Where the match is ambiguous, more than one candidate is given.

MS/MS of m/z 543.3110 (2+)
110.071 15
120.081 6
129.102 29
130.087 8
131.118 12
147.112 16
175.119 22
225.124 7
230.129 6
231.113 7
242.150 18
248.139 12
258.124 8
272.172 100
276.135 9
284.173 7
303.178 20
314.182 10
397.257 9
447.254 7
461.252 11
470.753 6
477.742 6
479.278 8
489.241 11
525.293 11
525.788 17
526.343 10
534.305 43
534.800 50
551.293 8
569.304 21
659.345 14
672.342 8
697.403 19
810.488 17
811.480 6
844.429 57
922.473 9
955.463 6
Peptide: QFIKGDLHK [firm, 99%]
Modifications: none
Error: +4.2 ppm
Matched intensity: 47%
Cleavages seen: 7 of 8
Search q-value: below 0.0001
Organism: Cellulophaga lytica
Neutral mass: 1084.607 Da
Stretches of unproven order: G5-D6
Ion assignments:
m/z 110.071: immonium H
m/z 120.081: immonium F
m/z 129.102: y1-H2O
m/z 130.087: y1-NH3
m/z 147.112: y1
m/z 248.139: a2
m/z 258.124: b2-H2O
m/z 276.135: b2
m/z 284.173: y2
m/z 397.257: y3
m/z 461.252: b8-H2O(2+)
m/z 479.278: y8(2+)
m/z 534.305: parent-H2O(2+)
m/z 534.800: parent-NH3(2+)
m/z 551.293: y5-H2O
m/z 569.304: y5
m/z 672.342: b6-NH3
m/z 697.403: y6
m/z 810.488: y7
m/z 922.473: b8-NH3

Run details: Species listed for the study: Cellulophaga lytica and Pseudosulfitobacter pseudonitzschiae. Sample details: material: cells from agar colonies; medium: RMAR agar (1.2% agar). Protease: trypsin. Fragmentation by HCD; spectra measured on Orbitrap Exploris 480.